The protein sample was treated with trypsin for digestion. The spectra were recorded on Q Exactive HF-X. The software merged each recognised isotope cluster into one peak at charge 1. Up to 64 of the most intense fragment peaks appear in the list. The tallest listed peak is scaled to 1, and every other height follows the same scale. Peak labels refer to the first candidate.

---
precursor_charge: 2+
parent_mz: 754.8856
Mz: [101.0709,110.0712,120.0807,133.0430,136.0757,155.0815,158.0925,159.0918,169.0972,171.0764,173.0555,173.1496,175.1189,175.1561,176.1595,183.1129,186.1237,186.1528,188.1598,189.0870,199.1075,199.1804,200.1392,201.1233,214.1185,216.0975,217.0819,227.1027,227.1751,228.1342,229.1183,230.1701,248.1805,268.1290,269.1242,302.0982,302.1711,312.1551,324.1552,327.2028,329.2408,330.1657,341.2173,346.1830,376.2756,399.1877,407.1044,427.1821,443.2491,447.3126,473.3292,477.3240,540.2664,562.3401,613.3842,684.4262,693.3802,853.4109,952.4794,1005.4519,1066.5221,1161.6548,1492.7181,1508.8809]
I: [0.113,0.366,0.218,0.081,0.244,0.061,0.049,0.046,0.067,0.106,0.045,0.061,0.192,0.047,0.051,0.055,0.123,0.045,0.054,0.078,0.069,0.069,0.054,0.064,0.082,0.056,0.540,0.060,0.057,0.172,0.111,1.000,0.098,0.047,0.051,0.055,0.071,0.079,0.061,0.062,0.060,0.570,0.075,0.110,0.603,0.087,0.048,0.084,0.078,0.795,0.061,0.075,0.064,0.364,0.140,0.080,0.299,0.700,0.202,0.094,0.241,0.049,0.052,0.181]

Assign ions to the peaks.
m/z 133.04: C(cam) immonium
m/z 186.12: internal NV-CO
m/z 189.09: a2
m/z 199.18: internal LL-CO
m/z 200.14: internal LN-CO
m/z 201.12: internal DL-CO
m/z 214.12: internal NV
m/z 217.08: b2
m/z 227.18: internal LL
m/z 228.13: internal LN
m/z 229.12: internal DL
m/z 230.17: tag ion
m/z 302.17: a3
m/z 312.16: b3-H2O
m/z 327.20: internal LNV
m/z 330.17: b3
m/z 341.22: internal LLN
m/z 376.28: y1
m/z 407.10: internal C[+57.0215]MD
m/z 443.25: b4
m/z 447.31: y2
m/z 540.27: b5-NH3
m/z 562.34: y3
m/z 693.38: y4
m/z 853.41: y5
m/z 952.48: y6
m/z 1066.52: y7

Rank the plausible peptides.
TDLLNVC[+57.0215]MDAK[+229.1629]
Est. probability: 99%

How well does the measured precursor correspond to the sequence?
Theoretical m/z = 754.8861, thus error = -0.7 ppm.

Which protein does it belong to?
Folate receptor beta (FOLR2, P14207), residues 25 to 35.

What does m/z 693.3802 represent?
Ion y4 is the peak at m/z 693.3802: the last 4 residues (MDAK), charge 1+.

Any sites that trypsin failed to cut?
None were missed.